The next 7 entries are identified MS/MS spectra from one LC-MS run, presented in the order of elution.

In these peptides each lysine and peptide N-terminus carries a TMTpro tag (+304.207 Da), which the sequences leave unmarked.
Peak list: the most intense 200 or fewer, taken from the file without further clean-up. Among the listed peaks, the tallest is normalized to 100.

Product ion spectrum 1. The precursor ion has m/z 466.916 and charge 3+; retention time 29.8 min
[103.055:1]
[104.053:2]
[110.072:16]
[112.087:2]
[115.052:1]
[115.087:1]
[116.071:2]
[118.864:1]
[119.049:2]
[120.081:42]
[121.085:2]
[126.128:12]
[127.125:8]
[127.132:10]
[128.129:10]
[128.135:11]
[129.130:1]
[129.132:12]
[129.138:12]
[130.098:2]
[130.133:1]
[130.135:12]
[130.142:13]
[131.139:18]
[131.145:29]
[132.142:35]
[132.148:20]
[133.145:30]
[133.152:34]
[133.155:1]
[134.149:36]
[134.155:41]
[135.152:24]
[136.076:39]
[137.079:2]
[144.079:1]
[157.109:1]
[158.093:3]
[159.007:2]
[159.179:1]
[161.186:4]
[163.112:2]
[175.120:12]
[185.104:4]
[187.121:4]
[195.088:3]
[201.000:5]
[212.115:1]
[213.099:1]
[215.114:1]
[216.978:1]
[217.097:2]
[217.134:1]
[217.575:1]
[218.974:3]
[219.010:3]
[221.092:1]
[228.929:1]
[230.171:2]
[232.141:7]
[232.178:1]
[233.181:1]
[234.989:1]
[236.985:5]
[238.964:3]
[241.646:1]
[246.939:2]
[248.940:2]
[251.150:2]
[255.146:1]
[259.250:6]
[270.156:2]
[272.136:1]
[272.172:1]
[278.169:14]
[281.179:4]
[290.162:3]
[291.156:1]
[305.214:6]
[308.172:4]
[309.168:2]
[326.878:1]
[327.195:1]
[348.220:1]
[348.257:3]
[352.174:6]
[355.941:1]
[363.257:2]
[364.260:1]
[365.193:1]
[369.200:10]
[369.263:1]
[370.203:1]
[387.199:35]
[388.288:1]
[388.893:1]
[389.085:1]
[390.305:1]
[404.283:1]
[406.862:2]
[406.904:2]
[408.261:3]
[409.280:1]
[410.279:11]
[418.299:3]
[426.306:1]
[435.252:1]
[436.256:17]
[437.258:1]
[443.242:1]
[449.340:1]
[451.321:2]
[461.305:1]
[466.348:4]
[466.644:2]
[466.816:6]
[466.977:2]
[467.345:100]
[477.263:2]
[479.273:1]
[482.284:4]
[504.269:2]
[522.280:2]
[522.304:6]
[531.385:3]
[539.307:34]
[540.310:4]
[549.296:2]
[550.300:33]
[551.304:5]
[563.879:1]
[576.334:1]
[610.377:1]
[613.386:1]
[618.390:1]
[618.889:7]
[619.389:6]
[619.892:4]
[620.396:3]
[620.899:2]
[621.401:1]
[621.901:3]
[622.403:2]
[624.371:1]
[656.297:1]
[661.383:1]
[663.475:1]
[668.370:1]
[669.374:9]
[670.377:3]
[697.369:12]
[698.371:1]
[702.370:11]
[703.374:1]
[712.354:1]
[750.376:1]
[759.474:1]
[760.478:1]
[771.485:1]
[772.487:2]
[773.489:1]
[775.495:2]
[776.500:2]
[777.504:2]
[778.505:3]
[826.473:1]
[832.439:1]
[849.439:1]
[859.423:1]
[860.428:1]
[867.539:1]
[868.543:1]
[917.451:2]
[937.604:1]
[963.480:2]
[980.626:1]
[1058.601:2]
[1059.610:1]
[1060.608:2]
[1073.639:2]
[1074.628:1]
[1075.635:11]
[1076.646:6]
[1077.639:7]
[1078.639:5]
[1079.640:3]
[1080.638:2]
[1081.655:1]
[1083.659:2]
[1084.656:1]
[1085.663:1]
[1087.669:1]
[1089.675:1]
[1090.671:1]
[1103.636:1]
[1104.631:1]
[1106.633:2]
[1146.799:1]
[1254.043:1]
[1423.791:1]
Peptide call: MNFYGLHGR
Conf.: very high, 99%
Elemental formula: C57[13C]7H96N16[15N]2O15S | Share of listed intensity explained: 64% | Bonds covered: 8 of 8 | Observed mass: 1397.726 Da
Fragment annotation:
104.053: imm M
110.072: imm H
112.087: imm R-NH3
120.081: imm F
121.085: imm F M+1
126.128: tag reporter
127.125: tag reporter
127.132: tag reporter
128.129: tag reporter
128.135: tag reporter
129.130: tag reporter
129.132: tag reporter
129.138: tag reporter
130.133: tag reporter
130.135: tag reporter
130.142: tag reporter
131.139: tag reporter
131.145: tag reporter
132.142: tag reporter
132.148: tag reporter
133.145: tag reporter
133.152: tag reporter
133.155: tag reporter
134.149: tag reporter
134.155: tag reporter
135.152: tag reporter
136.076: imm Y
137.079: imm Y M+1
157.109: y(1)-H2O
158.093: y(1)-NH3
175.120: y(1)
185.104: y(3)++
195.088: internal-HG
215.114: y(2)-NH3
221.092: internal-YG
232.141: y(2)
241.646: y(4)++
251.150: internal-LH
270.156: y(5)++
305.214: tag ion
308.172: internal-GLH
352.174: y(3)-NH3
365.193: internal-GLHG
369.200: y(3)
370.203: y(3) M+1
408.261: a(1)
436.256: b(1)
437.258: b(1) M+1
482.284: y(4)
522.280: y(5)-NH3
522.304: a(2)
539.307: y(5)
540.310: y(5) M+1
550.300: b(2)
551.304: b(2) M+1
669.374: a(3)
670.377: a(3) M+1
697.369: b(3)
698.371: b(3) M+1
702.370: y(6)
703.374: y(6) M+1
832.439: a(4)
849.439: y(7)
860.428: b(4)
917.451: b(5)
963.480: y(8)

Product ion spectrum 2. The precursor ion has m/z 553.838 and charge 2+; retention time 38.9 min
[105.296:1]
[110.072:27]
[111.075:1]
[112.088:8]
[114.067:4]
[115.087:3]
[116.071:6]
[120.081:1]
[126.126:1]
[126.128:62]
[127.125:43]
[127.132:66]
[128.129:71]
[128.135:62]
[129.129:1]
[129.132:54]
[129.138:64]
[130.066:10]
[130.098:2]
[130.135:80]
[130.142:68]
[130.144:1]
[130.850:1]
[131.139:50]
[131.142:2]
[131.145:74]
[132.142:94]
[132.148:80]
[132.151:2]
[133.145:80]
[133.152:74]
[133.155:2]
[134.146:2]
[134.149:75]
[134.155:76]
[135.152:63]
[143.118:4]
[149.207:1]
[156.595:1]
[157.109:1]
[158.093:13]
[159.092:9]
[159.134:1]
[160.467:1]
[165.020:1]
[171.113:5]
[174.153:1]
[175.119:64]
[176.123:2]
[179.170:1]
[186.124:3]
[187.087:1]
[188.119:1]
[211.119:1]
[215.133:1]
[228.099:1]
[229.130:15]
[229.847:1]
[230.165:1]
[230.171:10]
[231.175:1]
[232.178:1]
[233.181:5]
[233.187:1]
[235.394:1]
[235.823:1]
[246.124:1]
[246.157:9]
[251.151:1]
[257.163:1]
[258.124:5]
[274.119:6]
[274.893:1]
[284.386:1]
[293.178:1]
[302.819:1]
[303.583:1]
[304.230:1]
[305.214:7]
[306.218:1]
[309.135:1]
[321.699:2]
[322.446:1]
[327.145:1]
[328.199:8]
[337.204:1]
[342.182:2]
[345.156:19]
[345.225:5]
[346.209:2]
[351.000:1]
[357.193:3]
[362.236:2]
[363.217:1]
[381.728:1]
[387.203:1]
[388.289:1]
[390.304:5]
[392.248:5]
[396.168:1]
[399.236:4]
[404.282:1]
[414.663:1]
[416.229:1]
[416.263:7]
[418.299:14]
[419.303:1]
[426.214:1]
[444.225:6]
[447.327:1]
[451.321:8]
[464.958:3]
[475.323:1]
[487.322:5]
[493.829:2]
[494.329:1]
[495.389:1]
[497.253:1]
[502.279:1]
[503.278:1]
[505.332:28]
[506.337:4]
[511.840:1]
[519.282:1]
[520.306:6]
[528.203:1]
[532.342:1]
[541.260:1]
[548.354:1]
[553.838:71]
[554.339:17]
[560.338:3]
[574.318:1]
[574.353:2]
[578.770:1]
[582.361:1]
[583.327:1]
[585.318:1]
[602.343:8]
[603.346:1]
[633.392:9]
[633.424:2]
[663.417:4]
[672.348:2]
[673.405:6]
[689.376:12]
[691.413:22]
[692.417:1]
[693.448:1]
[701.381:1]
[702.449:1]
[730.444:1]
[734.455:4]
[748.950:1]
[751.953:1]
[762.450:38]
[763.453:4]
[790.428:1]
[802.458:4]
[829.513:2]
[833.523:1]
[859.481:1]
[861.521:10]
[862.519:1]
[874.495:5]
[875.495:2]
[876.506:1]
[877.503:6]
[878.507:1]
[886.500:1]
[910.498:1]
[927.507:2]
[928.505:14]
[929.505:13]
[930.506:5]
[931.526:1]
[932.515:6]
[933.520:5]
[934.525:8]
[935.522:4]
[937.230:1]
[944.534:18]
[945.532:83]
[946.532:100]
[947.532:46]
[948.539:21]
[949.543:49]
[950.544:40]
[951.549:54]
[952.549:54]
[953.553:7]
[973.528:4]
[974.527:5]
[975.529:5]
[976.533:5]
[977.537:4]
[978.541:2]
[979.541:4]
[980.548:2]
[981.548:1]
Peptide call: LSWAVAR
Conf.: very high, 99%
Elemental formula: C45[13C]7H84N12[15N]2O12 | Share of listed intensity explained: 68% | Bonds covered: 6 of 6 | Observed mass: 1105.661 Da
Fragment annotation:
112.088: imm R-NH3
126.126: tag reporter
126.128: tag reporter
127.125: tag reporter
127.132: tag reporter
128.129: tag reporter
128.135: tag reporter
129.129: tag reporter
129.132: tag reporter
129.138: tag reporter
130.135: tag reporter
130.142: tag reporter
130.144: tag reporter
131.139: tag reporter
131.142: tag reporter
131.145: tag reporter
132.142: tag reporter
132.148: tag reporter
132.151: tag reporter
133.145: tag reporter
133.152: tag reporter
133.155: tag reporter
134.146: tag reporter
134.149: tag reporter
134.155: tag reporter
135.152: tag reporter
157.109: y(1)-H2O
158.093: y(1)-NH3
159.092: imm W
175.119: y(1)
176.123: y(1) M+1
229.130: y(2)-NH3
246.157: y(2)
305.214: tag ion
306.218: tag ion M+1
327.145: internal-SWA-H2O
328.199: y(3)-NH3
345.156: internal-SWA
345.225: y(3)
357.193: internal-WAV
390.304: a(1)
399.236: y(4)-NH3
416.263: y(4)
418.299: b(1)
419.303: b(1) M+1
444.225: internal-SWAV
487.322: b(2)-H2O
505.332: b(2)
506.337: b(2) M+1
553.838: prec++
554.339: prec++ M+1
585.318: y(5)-NH3
602.343: y(5)
603.346: y(5) M+1
663.417: a(3)
672.348: y(6)-NH3
673.405: b(3)-H2O
689.376: y(6)
691.413: b(3)
692.417: b(3) M+1
734.455: a(4)
762.450: b(4)
763.453: b(4) M+1
833.523: a(5)
861.521: b(5)
862.519: b(5) M+1

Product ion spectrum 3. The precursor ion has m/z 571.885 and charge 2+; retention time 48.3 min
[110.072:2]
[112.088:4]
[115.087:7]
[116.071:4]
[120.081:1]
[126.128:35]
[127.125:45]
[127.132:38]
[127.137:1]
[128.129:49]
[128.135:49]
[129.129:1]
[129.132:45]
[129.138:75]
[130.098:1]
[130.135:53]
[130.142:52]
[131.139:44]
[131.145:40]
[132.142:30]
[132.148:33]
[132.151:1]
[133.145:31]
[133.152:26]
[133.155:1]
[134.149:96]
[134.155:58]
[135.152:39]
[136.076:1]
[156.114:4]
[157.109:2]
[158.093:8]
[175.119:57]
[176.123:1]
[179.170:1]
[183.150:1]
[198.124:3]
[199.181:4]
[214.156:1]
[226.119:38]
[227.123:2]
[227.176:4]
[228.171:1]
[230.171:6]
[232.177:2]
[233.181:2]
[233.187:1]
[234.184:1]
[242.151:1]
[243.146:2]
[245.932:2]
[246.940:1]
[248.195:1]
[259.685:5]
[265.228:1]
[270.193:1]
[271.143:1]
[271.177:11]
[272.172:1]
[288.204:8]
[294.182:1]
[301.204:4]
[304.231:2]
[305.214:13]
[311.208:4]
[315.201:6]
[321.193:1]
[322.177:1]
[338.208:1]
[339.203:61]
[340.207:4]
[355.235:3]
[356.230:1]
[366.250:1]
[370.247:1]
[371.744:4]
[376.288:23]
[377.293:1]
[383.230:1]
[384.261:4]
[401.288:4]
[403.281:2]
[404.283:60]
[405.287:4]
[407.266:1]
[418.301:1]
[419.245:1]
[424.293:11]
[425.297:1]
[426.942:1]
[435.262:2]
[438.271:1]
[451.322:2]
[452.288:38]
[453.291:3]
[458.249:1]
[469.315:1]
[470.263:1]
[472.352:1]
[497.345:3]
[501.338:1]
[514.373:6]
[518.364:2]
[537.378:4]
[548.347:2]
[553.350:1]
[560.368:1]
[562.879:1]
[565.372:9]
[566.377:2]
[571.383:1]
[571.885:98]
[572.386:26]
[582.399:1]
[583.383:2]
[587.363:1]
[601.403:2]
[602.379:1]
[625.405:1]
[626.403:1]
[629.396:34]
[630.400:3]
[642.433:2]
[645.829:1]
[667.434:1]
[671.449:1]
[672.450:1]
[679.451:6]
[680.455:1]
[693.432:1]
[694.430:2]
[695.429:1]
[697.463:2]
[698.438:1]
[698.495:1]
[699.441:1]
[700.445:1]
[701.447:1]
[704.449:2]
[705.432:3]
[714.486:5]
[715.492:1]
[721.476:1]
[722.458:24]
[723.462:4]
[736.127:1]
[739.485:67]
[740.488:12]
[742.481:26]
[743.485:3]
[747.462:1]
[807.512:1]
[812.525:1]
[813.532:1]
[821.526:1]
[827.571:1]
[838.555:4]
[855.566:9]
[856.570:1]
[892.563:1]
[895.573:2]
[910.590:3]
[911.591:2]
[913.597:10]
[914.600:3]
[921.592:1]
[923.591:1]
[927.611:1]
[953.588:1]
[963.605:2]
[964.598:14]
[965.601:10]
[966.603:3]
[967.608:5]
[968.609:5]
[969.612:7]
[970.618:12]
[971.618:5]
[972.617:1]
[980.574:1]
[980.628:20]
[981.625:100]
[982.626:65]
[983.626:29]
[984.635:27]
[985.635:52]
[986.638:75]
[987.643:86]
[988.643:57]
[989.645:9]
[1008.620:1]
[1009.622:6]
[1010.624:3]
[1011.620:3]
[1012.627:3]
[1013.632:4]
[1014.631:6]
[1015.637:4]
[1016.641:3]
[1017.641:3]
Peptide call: VPQLILR
Conf.: very high, 99%
Elemental formula: C47[13C]7H96N12[15N]2O12 | Share of listed intensity explained: 64% | Bonds covered: 6 of 6 | From protein: Cytochrome P450 4B1 (Cyp4b1, Q64462) | Residues: 487-493 | Observed mass: 1141.755 Da
Fragment annotation:
112.088: imm R-NH3
126.128: tag reporter
127.125: tag reporter
127.132: tag reporter
127.137: tag reporter
128.129: tag reporter
128.135: tag reporter
129.129: tag reporter
129.132: tag reporter
129.138: tag reporter
130.135: tag reporter
130.142: tag reporter
131.139: tag reporter
131.145: tag reporter
132.142: tag reporter
132.148: tag reporter
132.151: tag reporter
133.145: tag reporter
133.152: tag reporter
133.155: tag reporter
134.149: tag reporter
134.155: tag reporter
135.152: tag reporter
157.109: y(1)-H2O
158.093: y(1)-NH3
175.119: y(1)
176.123: y(1) M+1
270.193: y(2)-H2O
271.177: y(2)-NH3
288.204: y(2)
305.214: tag ion
339.203: internal-PQL
340.207: internal-PQL M+1
355.235: internal-QLI
370.247: y(6)++
376.288: a(1)
377.293: a(1) M+1
384.261: y(3)-NH3
401.288: y(3)
404.283: b(1)
405.287: b(1) M+1
452.288: internal-PQLI
453.291: internal-PQLI M+1
497.345: y(4)-NH3
501.338: b(2)
514.373: y(4)
562.879: prec-H2O++
565.372: internal-PQLIL
566.377: internal-PQLIL M+1
571.885: prec++
572.386: prec++ M+1
601.403: a(3)
625.405: y(5)-NH3
626.403: y(5)-NH3 M+1
629.396: b(3)
630.400: b(3) M+1
642.433: y(5)
714.486: a(4)
715.492: a(4) M+1
722.458: y(6)-NH3
723.462: y(6)-NH3 M+1
739.485: y(6)
740.488: y(6) M+1
742.481: b(4)
743.485: b(4) M+1
827.571: a(5)
855.566: b(5)
856.570: b(5) M+1

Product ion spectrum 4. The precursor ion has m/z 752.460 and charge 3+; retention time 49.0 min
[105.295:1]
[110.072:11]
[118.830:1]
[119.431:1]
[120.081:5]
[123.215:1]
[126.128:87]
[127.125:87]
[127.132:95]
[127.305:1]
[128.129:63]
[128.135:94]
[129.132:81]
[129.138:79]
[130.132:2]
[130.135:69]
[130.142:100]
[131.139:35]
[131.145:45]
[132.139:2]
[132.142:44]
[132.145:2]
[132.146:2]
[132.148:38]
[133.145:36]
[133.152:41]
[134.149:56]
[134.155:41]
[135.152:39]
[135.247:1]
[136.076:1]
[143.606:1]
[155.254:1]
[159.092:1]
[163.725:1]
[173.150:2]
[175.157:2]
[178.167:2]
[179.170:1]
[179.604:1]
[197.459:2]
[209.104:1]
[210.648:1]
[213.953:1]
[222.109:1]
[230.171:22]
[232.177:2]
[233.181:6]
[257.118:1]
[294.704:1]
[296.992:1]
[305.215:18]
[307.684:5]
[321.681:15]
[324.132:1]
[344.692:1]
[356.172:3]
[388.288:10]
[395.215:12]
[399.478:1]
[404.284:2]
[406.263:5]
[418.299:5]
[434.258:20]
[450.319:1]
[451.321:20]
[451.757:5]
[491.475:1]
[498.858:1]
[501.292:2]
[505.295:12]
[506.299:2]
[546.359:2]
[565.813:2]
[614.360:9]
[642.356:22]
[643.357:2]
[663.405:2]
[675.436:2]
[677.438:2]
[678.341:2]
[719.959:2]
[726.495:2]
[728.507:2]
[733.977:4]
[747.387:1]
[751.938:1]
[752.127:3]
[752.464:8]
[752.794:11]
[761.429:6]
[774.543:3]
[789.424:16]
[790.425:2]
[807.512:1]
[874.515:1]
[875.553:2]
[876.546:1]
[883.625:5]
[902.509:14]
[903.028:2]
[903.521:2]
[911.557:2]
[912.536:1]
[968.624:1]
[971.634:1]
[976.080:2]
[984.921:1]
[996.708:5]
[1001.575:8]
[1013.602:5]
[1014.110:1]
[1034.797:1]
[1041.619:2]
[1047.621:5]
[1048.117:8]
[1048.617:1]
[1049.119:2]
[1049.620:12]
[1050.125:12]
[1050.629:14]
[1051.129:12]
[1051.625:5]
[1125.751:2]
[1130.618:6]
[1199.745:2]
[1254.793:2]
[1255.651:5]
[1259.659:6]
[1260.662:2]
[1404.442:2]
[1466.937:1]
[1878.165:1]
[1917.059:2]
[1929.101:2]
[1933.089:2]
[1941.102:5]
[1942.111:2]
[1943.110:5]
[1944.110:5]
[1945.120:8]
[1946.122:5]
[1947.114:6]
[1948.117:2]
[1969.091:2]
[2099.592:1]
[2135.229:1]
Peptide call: EAHFLVEELKK
Conf.: very high, 99%
Elemental formula: C86[13C]21H174N18[15N]6O27 | Share of listed intensity explained: 85% | Bonds covered: 10 of 10 | From protein: Cytochrome P450 2E1 (Cyp2e1, Q05421) | Residues: 150-160 | Observed mass: 2254.358 Da
Fragment annotation:
110.072: imm H
120.081: imm F
126.128: tag reporter
127.125: tag reporter
127.132: tag reporter
128.129: tag reporter
128.135: tag reporter
129.132: tag reporter
129.138: tag reporter
130.132: tag reporter
130.135: tag reporter
130.142: tag reporter
131.139: tag reporter
131.145: tag reporter
132.139: tag reporter
132.142: tag reporter
132.145: tag reporter
132.146: tag reporter
132.148: tag reporter
133.145: tag reporter
133.152: tag reporter
134.149: tag reporter
134.155: tag reporter
135.152: tag reporter
209.104: internal-AH
305.215: tag ion
321.681: b(3)++
356.172: internal-AHF
395.215: b(4)++
406.263: a(1)
434.258: b(1)
451.321: y(1)
451.757: b(5)++
498.858: y(3)++
501.292: b(6)++
505.295: b(2)
506.299: b(2) M+1
565.813: b(7)++
614.360: a(3)
642.356: b(3)
643.357: b(3) M+1
675.436: internal-ELK
677.438: y(6)++
733.977: y(7)++
752.464: prec+++
752.794: prec+++ M+1
761.429: a(4)
789.424: b(4)
790.425: b(4) M+1
807.512: y(8)++
874.515: a(5)
883.625: y(2)
902.509: b(5)
903.028: b(10)++
911.557: y(10)++
996.708: y(3)
1001.575: b(6)
1125.751: y(4)
1130.618: b(7)
1254.793: y(5)
1259.659: b(8)
1260.662: b(8) M+1
1466.937: y(7)

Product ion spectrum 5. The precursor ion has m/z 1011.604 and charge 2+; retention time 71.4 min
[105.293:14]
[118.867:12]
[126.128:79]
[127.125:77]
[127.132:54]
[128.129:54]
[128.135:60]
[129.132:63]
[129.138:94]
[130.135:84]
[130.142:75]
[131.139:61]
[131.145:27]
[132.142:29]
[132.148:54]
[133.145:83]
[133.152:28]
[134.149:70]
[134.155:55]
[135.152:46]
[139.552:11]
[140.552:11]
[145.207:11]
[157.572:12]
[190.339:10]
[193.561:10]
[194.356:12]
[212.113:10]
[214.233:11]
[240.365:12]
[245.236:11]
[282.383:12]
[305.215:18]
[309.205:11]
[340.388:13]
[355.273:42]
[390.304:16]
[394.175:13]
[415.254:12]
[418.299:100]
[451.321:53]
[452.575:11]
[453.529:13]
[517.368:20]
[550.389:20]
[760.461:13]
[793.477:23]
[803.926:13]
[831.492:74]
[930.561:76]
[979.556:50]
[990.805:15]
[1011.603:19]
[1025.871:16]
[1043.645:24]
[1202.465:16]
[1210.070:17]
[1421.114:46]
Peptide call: IVNEAVIWGGEVK
Conf.: very high, 99%
Elemental formula: C81[13C]14H154N18[15N]4O25 | Share of listed intensity explained: 80% | Bonds covered: 9 of 12 | From protein: Peroxisomal succinyl-coenzyme A thioesterase (Acot4, Q8BWN8) | Residues: 377-389 | Observed mass: 2021.193 Da
Fragment annotation:
126.128: tag reporter
127.125: tag reporter
127.132: tag reporter
128.129: tag reporter
128.135: tag reporter
129.132: tag reporter
129.138: tag reporter
130.135: tag reporter
130.142: tag reporter
131.139: tag reporter
131.145: tag reporter
132.142: tag reporter
132.148: tag reporter
133.145: tag reporter
133.152: tag reporter
134.149: tag reporter
134.155: tag reporter
135.152: tag reporter
305.215: tag ion
390.304: a(1)
418.299: b(1)
451.321: y(1)
517.368: b(2)
550.389: y(2)
760.461: b(4)
793.477: y(5)
831.492: b(5)
930.561: b(6)
979.556: y(6)
1011.603: prec++
1043.645: b(7)

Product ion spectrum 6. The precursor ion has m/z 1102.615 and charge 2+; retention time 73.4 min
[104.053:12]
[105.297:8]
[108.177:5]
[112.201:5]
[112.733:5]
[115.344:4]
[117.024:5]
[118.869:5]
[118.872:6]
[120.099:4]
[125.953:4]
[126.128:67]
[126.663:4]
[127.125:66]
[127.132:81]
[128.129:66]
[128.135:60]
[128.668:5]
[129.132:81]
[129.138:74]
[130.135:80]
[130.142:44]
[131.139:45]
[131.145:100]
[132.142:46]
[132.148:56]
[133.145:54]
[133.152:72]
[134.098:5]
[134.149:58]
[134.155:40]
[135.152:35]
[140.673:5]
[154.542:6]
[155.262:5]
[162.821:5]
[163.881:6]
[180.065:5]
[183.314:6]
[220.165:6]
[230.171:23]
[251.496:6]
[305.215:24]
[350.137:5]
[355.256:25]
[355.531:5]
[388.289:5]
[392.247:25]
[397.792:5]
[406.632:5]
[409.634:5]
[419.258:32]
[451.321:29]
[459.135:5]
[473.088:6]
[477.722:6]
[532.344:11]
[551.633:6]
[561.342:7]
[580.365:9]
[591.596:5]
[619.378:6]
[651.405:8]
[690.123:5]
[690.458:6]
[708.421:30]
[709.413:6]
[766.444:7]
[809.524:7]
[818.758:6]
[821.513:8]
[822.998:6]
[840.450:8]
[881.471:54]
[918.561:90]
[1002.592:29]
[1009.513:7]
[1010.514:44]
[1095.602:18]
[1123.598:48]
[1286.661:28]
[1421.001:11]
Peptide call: NLSFDELYPLGAEK
Conf.: very high, 99%
Elemental formula: C89[13C]14H160N18[15N]4O30 | Share of listed intensity explained: 82% | Bonds covered: 13 of 13 | From protein: Protein ELYS (Ahctf1, Q8CJF7) | Residues: 1539-1552 | Observed mass: 2203.215 Da
Fragment annotation:
126.128: tag reporter
127.125: tag reporter
127.132: tag reporter
128.129: tag reporter
128.135: tag reporter
129.132: tag reporter
129.138: tag reporter
130.135: tag reporter
130.142: tag reporter
131.139: tag reporter
131.145: tag reporter
132.142: tag reporter
132.148: tag reporter
133.145: tag reporter
133.152: tag reporter
134.149: tag reporter
134.155: tag reporter
135.152: tag reporter
305.215: tag ion
350.137: internal-SFD
419.258: b(1)
451.321: y(1)
532.344: b(2)
580.365: y(2)
619.378: b(3)
651.405: y(3)
708.421: y(4)
766.444: b(4)
821.513: y(5)
881.471: b(5)
918.561: y(6)
1010.514: b(6)
1095.602: a(7)
1123.598: b(7)
1286.661: b(8)

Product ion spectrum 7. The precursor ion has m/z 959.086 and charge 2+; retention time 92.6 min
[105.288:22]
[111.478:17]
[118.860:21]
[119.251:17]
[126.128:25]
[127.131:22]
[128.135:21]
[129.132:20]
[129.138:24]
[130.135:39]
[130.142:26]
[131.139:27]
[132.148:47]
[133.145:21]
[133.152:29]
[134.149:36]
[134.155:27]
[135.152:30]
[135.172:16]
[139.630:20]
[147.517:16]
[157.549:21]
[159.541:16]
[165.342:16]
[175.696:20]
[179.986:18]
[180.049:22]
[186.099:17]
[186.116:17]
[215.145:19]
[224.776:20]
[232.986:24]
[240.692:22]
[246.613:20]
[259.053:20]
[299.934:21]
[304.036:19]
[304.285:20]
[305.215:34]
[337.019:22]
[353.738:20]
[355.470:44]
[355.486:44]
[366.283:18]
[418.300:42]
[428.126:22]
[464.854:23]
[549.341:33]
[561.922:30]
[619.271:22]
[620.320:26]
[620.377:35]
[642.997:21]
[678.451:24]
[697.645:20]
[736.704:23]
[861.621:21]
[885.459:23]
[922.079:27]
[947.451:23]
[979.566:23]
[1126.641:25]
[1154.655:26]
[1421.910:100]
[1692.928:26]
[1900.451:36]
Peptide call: IMAPVYFILGGK
Conf.: high, 90%
Elemental formula: C80[13C]14H151N15[15N]4O20S | Share of listed intensity explained: 36% | Bonds covered: 6 of 11 | From protein: Acid ceramidase (Asah1, Q9WV54) | Residues: 274-285 | Observed mass: 1916.157 Da
Fragment annotation:
126.128: tag reporter
127.131: tag reporter
128.135: tag reporter
129.132: tag reporter
129.138: tag reporter
130.135: tag reporter
130.142: tag reporter
131.139: tag reporter
132.148: tag reporter
133.145: tag reporter
133.152: tag reporter
134.149: tag reporter
134.155: tag reporter
135.152: tag reporter
305.215: tag ion
418.300: b(1)
549.341: b(2)
620.377: b(3)
678.451: y(4)
979.566: b(6)
1126.641: b(7)

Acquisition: Sample source (organism): Mus musculus. The study examines how protein solubility (the insoluble proteome) changes in mouse white adipose tissue with aging. Soluble and insoluble tissue fractions were labeled with 18-plex TMT, pooled into one mix, and analyzed as a series of basic pH reverse phase fractions. Recorded for this sample: run type: fraction series; material: white adipose tissue; fraction: basic pH reverse phase fraction 40. The proteins were cleaved with trypsin. Precursors were fragmented using HCD; instrument: Q Exactive HF.